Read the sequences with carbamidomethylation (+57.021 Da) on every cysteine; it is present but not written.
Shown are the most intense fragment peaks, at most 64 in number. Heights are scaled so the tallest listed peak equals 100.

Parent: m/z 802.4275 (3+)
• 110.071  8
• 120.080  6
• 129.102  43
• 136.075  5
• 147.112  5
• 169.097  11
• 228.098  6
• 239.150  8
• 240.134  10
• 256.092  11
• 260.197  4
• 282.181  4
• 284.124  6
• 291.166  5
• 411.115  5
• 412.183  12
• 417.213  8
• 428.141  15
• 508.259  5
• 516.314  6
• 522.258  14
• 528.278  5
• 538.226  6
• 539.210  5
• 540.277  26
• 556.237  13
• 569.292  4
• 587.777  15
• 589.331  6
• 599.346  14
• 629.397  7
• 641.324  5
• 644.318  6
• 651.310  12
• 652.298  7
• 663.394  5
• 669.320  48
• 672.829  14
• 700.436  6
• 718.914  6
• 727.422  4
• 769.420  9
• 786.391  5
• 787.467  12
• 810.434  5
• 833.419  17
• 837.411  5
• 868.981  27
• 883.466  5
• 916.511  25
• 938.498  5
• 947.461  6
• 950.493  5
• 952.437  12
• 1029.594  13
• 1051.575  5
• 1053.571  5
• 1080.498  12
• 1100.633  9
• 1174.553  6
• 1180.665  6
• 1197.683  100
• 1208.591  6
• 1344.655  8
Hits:
  [Delta:H(2)C(2)]-DNGDKIPADQKPAIESALQQLK (0.85)
Matched intensity: 74%; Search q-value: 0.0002; Protein match: Chaperone protein DnaK (dnaK, A0A2G8I9B2); Protein's organism: Prevotella intermedia; Order not fixed by the main ion series: D1-N2, G3-D4, P7-A8
Identified fragments:
129.102,y1-H2O
147.112,y1
169.097,internal PA
228.098,a2
256.092,b2
260.197,y2
282.181,internal IPA
284.124,internal PAD
411.115,b4-NH3
412.183,internal PADQ
428.141,b4
516.314,y4
538.226,b5-H2O
539.210,b5-NH3
540.277,internal PADQK
556.237,b5
569.292,internal PAIESA
599.346,y11++
629.397,y5
641.324,a6
644.318,b12-H2O++
651.310,b6-H2O
652.298,b6-NH3
663.394,y12++
669.320,b6
700.436,y6
718.914,y13-NH3++
727.422,y13++
787.467,y7
837.411,b8
868.981,y16++
916.511,y8
952.437,b9
1029.594,y9
1080.498,b10
1100.633,y10
1180.665,y11-NH3
1197.683,y11
1208.591,b11

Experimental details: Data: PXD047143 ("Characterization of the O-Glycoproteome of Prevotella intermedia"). Material from Prevotella intermedia ATCC 25611 = DSM 20706 was analysed. For digestion, trypsin was used. Recorded on Orbitrap Fusion Lumos.